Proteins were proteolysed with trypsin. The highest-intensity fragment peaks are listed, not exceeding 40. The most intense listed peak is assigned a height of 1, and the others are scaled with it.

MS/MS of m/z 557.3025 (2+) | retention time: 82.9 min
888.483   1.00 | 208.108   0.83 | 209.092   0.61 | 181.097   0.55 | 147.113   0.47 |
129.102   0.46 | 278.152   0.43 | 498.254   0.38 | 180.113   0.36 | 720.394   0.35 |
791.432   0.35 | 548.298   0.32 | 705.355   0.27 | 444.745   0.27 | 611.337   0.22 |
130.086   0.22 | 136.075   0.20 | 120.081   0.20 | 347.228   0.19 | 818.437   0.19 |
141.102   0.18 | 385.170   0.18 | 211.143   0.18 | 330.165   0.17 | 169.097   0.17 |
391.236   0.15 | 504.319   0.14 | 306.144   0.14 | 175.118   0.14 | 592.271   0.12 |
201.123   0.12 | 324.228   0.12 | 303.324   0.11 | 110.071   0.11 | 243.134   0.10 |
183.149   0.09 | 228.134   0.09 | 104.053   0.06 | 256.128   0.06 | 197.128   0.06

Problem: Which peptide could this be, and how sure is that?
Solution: QPPASELIMK - 0.99

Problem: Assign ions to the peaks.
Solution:
104.053,immonium M
129.102,y1-18
130.086,y1-17
141.102,int(PA-28)
147.113,y1
169.097,int(PA)
208.108,b2-18
209.092,b2-17
243.134,int(EL)
256.128,int(PAS)
278.152,y2
306.144,b3-17
330.165,int(SEL)
385.170,int(PASE)
391.236,y3
444.745,y8^2
498.254,int(PASEL)
504.319,y4
548.298,precursor-18^2
592.271,b6-18
611.337,int(PASELI)
705.355,b7-18
720.394,y6
791.432,y7
818.437,b8-18
888.483,y8

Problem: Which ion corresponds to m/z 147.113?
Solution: The ion y1 accounts for m/z 147.113: the last residue (K), charge 1+.